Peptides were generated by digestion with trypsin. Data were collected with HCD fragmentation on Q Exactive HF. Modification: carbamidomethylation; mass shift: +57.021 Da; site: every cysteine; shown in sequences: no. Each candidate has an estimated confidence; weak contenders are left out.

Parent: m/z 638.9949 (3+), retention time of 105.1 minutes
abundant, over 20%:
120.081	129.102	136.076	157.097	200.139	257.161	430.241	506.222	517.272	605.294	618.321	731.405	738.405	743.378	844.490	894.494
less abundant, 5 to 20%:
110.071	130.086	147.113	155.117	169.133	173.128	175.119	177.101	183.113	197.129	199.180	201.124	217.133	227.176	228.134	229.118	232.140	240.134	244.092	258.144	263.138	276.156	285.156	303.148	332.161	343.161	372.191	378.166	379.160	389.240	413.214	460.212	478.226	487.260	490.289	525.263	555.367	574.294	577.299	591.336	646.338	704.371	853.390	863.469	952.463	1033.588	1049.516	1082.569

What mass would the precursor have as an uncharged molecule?
Evaluating 3 × (m/z − 1.00728) gives 1913.963 Da.

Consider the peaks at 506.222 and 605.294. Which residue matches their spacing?
The difference is 99.072, which corresponds to valine (V), residue mass 99.068.

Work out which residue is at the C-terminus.
K (lysine).

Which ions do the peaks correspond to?
ion	m/z
y1 +K	147.113
y2 +E	276.156
y3 +I	389.240
y4 +T	490.289
y5 +T	591.336
y6 +F	738.405
y8 +GV	894.494
y10 +ST	1082.569
b2 +VG	157.097
b3 +A	228.134
b4 +D	343.161
b5 +Y	506.222
b6 +V	605.294
y1-NH3	130.086
y2-H2O	258.144
a2	129.102
a3	200.139
a6	577.299
internal GAD	244.092
internal DYV	378.166
immonium F	120.081
immonium Y	136.076

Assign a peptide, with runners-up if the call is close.
VGADYVVESTGVFTTIEK
Reliability: very high, 99%